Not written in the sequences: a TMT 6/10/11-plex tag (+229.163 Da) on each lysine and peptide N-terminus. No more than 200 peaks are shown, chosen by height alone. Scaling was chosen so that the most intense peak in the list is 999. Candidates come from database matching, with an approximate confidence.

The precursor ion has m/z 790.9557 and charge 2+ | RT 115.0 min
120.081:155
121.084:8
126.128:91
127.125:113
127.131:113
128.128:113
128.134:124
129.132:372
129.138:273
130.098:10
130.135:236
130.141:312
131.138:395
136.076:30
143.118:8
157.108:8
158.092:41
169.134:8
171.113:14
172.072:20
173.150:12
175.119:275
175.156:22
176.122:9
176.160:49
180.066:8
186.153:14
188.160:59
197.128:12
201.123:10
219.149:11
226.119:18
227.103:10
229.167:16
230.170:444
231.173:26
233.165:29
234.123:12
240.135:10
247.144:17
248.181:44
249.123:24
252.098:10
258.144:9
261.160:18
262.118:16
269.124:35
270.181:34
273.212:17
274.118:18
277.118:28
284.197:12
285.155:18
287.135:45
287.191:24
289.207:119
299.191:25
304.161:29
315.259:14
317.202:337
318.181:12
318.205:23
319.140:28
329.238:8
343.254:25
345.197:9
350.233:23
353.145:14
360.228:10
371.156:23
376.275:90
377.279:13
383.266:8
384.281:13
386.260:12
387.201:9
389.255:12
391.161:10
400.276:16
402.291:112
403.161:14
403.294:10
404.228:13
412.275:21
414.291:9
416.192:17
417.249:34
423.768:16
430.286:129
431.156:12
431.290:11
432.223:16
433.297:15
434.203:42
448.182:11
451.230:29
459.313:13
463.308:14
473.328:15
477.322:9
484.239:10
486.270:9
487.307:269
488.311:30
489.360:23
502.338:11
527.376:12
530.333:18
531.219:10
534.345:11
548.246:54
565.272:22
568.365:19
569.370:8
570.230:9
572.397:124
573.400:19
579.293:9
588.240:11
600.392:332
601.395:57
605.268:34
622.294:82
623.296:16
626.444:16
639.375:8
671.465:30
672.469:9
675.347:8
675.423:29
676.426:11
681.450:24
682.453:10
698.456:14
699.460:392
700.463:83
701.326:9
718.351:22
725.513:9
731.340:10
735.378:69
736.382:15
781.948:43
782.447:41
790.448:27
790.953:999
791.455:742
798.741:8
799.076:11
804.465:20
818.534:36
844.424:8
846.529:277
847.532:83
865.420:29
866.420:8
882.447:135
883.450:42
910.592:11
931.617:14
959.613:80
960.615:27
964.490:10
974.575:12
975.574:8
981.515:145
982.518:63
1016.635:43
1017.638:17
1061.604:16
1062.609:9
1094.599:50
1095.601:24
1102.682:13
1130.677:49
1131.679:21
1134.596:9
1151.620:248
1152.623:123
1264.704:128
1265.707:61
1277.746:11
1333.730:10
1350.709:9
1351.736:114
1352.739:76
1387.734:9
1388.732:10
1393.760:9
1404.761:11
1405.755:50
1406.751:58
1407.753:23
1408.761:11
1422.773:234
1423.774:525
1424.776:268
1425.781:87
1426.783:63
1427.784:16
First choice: SIGIVFIGNFER
Est. probability: 99%
Bond coverage: 11 of 11 | Organism: Drosophila melanogaster
Fragment matches:
120.081 imm(F)
121.084 imm(F) 13C
126.128 tag reporter
127.125 tag reporter
127.131 tag reporter
128.128 tag reporter
128.134 tag reporter
129.132 tag reporter
129.138 tag reporter
130.135 tag reporter
130.141 tag reporter
131.138 tag reporter
143.118 int(IG-CO)
157.108 y1-H2O
158.092 y1-NH3
171.113 int(IG)
172.072 int(GN)
175.119 y1
176.122 y1 13C
219.149 int(VF-CO)
230.170 cleaved tag
231.173 cleaved tag 13C
233.165 int(FI-CO)
234.123 int(NF-CO)
247.144 int(VF)
249.123 int(FE-CO)
261.160 int(FI)
262.118 int(NF)
270.181 int(GIV)
277.118 int(FE)
284.197 int(IGI)
285.155 int(IGN)
287.135 y2-NH3
289.207 a1
304.161 y2
317.202 b1
318.181 int(FIG)
318.205 b1 13C
319.140 int(GNF)
360.228 int(IVF)
383.266 int(IGIV)
391.161 int(NFE)
402.291 a2
403.294 a2 13C
412.275 b2-H2O
417.249 int(GIVF)
430.286 b2
431.290 b2 13C
432.223 int(FIGN)
434.203 y3-NH3
448.182 int(GNFE)
451.230 y3
459.313 a3
487.307 b3
488.311 b3 13C
548.246 y4-NH3
565.272 y4
572.397 a4
573.400 a4 13C
600.392 b4
601.395 b4 13C
605.268 y5-NH3
622.294 y5
623.296 y5 13C
671.465 a5
672.469 a5 13C
681.450 b5-H2O
682.453 b5-H2O 13C
699.460 b5
700.463 b5 13C
718.351 y6-NH3
735.378 y6
736.382 y6 13C
781.948 parent-H2O 2+
782.447 parent-H2O 2+ 13C
790.953 parent 2+
791.455 parent 2+ 13C
818.534 a6
846.529 b6
847.532 b6 13C
865.420 y7-NH3
866.420 y7-NH3 13C
882.447 y7
883.450 y7 13C
931.617 a7
959.613 b7
960.615 b7 13C
964.490 y8-NH3
981.515 y8
982.518 y8 13C
1016.635 b8
1017.638 b8 13C
1094.599 y9
1095.601 y9 13C
1102.682 a9
1130.677 b9
1131.679 b9 13C
1134.596 y10-NH3
1151.620 y10
1152.623 y10 13C
1264.704 y11
1265.707 y11 13C
1277.746 b10

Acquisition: The sample originates from Drosophila melanogaster. Recorded for this sample: run type: fraction series; strain: w1118; material: thorax (skeletal muscle), male; mixed conditions: age 1 week and 8 weeks; fraction: 13. Digestion of the proteins employed trypsin. Instrument used: Orbitrap Fusion. Fragmentation used: HCD.